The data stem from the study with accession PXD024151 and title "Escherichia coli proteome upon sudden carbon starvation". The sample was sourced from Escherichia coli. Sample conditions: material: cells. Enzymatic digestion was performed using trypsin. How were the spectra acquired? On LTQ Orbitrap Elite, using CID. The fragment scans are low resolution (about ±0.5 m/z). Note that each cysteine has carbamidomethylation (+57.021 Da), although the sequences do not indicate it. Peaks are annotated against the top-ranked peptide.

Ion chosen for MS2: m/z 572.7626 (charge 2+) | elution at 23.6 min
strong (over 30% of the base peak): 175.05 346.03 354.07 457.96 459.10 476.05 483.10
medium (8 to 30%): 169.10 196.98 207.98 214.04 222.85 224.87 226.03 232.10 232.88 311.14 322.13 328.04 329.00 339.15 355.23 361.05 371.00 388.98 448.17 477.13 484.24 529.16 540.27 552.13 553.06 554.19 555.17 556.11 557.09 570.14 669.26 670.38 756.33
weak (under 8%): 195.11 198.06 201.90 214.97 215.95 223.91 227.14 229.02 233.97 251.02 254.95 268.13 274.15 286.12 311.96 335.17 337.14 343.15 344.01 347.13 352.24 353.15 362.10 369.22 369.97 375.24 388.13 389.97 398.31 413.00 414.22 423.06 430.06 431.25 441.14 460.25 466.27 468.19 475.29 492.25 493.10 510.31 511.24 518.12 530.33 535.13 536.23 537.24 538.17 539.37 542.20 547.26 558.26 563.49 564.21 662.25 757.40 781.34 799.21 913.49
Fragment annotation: {"175.05": "y1", "232.10": "y2", "346.03": "y3", "483.10": "y4", "570.14": "y5", "669.26": "y6", "756.33": "y7", "388.98": "b3", "476.05": "b4", "662.25": "b6", "799.21": "b7", "214.04": "y2-18", "328.04": "y3-18", "329.00": "y3-17", "552.13": "y5-18", "207.98": "b2-18", "371.00": "b3-18", "457.96": "b4-18", "557.09": "b5-18", "361.05": "a3", "448.17": "a4 or b8-18^2", "389.97": "b3+i", "459.10": "b4-18+i", "477.13": "b4+i", "484.24": "y4+i", "558.26": "b5-18+i", "670.38": "y6+i", "757.40": "y7+i"}
Sequence: (-17.03)-QNYSVSHNGR
Probability correct: 0.99
Calculated monoisotopic mass: 1143.5057 Da | Error: +4.3 ppm | Matched intensity: 53% | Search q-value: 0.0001 | Protein match: Colicin I receptor (cirA, P17315) | Observed mass: 1143.511 Da | Order not shown by the fragments: Q1-Y3